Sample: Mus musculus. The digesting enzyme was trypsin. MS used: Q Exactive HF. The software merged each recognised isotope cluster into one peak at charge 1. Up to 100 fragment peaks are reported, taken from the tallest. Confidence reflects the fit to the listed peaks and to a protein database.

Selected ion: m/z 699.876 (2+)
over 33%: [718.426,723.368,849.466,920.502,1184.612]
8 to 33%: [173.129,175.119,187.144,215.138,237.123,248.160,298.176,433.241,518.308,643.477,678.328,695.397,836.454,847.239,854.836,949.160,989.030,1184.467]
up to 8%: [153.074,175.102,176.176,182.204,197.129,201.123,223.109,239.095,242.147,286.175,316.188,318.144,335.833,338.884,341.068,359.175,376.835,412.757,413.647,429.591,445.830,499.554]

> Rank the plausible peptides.
LTTYAMTVPFVR (high, 99%)

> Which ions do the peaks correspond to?
173.129 [TV-CO internal] | 175.119 [y1] | 187.144 [a2] | 197.129 [b2-H2O] | 201.123 [TV internal] | 215.138 [b2] | 298.176 [b3-H2O] | 316.188 [b3] | 518.308 [y4] | 718.426 [y6] | 849.466 [y7] | 920.502 [y8] | 1184.612 [y10]

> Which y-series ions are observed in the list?
y1, y4, y6, y7, y8 and y10.

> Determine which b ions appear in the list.
b2 and b3.

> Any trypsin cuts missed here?
No.